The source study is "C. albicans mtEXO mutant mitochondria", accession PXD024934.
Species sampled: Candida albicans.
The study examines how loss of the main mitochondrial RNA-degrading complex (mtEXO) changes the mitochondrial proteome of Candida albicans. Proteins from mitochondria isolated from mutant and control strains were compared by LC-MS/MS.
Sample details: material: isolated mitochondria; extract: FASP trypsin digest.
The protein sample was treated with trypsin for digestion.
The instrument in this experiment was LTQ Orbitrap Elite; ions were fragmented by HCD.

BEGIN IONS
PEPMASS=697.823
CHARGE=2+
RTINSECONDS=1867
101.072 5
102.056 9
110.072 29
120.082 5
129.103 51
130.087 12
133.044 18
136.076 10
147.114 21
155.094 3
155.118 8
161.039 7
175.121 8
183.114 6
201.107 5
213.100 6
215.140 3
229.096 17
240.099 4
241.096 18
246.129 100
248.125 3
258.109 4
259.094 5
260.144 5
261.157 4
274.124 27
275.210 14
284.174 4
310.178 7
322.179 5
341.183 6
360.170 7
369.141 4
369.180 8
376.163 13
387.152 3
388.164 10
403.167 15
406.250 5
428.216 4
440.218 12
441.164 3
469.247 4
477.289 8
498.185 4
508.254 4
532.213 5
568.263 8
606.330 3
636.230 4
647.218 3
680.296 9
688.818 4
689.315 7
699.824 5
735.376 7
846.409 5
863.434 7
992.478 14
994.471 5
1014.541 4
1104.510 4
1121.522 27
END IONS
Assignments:
147.11	y1 +K
275.21	y2 +K
406.25	y3 +M
477.29	y4 +A
606.33	y5 +E
735.38	y6 +E
863.43	y7 +Q
992.48	y8 +E
1121.52	y9 +E
274.12	b2 +C(+57.02)L
403.17	b3 +E
532.21	b4 +E
129.10	y1-H2O
130.09	y1-NH3
846.41	y7-NH3
133.04	a1
246.13	a2
688.82	parent-H2O++
689.32	parent-NH3++
240.10	internal-EQ-H2O
258.11	internal-EQ
259.09	internal-EE
260.14	internal-MK
369.14	internal-EEQ-H2O
387.15	internal-EEQ
101.07	imm. Q
102.06	imm. E
ID: C(+57.02)LEEQEEAMKK 99%
Modifications: carbamidomethylation on C1
Formula: C56H95N15O22S2
Monoisotopic mass: 1393.6218 Da
Share of listed intensity explained: 59%
Bond coverage: 9 of 10
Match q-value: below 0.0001
Taxon: Candida albicans
Neutral mass: 1393.631 Da
Residues the ladder does not order: C1-L2